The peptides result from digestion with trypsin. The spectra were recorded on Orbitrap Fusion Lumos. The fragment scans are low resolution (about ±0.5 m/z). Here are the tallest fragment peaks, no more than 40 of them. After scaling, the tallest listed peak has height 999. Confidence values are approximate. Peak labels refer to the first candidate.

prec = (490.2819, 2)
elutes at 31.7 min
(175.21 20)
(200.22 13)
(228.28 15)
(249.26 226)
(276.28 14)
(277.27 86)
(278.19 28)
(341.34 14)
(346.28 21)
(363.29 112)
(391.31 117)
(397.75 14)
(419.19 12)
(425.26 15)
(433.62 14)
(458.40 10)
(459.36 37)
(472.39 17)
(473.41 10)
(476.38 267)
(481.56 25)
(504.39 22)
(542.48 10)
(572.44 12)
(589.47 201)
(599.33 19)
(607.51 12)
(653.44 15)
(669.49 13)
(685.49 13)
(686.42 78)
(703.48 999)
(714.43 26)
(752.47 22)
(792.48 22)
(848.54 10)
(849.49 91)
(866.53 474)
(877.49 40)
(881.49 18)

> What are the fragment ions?
y(1) (175.21), y(2) (276.28), y(4) (476.38), y(5) (589.47), y(6) (703.48), y(7) (866.53), b(2) (277.27), b(3) (391.31), b(4) (504.39), y(3)-NH3 (346.28), y(4)-NH3 (459.36), y(7)-NH3 (849.49), a(2) (249.26), y(3) or a(3) (363.29), prec-H2O^2 (481.56)

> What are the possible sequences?
IYNLLSTR
Posterior probability: 99%
Alternatives: none

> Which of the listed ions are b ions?
b2, b3 and b4.

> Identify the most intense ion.
The m/z 703.48 peak is y(6), meaning the last 6 residues (NLLSTR), charge 1+.

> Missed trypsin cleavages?
No, none.

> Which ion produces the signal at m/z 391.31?
At m/z 391.31 the ion is b(3), which denotes the first 3 residues (IYN), charge 1+.